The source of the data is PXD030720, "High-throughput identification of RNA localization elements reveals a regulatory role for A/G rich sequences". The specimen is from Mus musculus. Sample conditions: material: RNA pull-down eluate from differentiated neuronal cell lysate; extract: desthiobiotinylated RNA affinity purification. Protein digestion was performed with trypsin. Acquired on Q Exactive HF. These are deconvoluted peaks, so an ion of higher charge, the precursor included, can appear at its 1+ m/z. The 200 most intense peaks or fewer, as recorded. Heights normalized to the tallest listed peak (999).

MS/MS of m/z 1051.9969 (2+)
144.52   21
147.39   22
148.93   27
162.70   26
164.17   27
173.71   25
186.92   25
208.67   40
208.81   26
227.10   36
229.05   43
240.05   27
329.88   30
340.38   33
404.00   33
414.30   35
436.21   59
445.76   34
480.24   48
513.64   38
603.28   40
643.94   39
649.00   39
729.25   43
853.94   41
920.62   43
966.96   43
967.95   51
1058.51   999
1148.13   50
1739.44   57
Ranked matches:
  GIPELEQYDPPELADSSSR	60%
Peak annotations:
int(PE)	227.10
y4	436.21
y17++	966.96
y10	1058.51